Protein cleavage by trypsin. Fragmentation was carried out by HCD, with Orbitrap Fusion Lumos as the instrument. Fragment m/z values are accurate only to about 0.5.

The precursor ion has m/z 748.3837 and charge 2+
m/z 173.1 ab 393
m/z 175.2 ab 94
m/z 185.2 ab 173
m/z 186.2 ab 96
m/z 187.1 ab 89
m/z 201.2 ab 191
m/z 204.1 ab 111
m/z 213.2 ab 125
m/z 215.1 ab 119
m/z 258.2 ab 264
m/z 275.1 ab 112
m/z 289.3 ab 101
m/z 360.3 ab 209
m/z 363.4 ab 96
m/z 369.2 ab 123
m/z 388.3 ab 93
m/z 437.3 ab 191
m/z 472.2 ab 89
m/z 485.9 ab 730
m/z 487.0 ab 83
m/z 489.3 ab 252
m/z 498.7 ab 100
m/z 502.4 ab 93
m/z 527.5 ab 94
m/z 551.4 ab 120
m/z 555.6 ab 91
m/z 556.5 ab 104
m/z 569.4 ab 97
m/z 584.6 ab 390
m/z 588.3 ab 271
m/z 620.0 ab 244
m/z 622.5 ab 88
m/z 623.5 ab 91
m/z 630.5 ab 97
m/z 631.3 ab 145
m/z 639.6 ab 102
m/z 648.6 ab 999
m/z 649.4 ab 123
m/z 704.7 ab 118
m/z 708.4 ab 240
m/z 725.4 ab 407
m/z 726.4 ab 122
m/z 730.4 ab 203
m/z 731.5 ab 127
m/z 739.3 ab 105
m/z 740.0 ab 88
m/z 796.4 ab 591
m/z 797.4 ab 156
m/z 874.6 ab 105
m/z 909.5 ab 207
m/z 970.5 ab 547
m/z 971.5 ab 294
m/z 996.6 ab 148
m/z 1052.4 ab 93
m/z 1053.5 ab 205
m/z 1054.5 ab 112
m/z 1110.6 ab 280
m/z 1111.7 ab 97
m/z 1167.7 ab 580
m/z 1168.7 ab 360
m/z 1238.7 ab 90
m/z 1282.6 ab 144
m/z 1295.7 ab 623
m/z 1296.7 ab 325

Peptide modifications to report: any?
No, none.

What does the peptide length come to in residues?
Peptide length = 17 residues.

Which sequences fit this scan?
SIGAGGGSIAHVEAGGR
Reliability: 99%

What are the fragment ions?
{"a2": 173.1, "y1": 175.2, "b2": 201.2, "b3": 258.2, "y3": 289.3, "y4": 360.3, "y5-17 or a7": 472.2, "y5": 489.3, "y11^2+": 527.5, "y13^2+": 584.6, "y6": 588.3, "y14^2+": 620.0, "y15^2+": 648.6, "y7-17": 708.4, "y7": 725.4, "y7 isotope": 726.4, "y8": 796.4, "y8 isotope": 797.4, "y9": 909.5, "y10": 996.6, "y11": 1053.5, "y11 isotope": 1054.5, "y12": 1110.6, "y12 isotope": 1111.7, "y13": 1167.7, "y13 isotope": 1168.7, "y14": 1238.7, "y15": 1295.7, "y15 isotope": 1296.7}

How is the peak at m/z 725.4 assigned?
The peak at m/z 725.4 is assigned to y7, which represents the last 7 residues (HVEAGGR), charge 1+.

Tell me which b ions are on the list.
b2 and b3.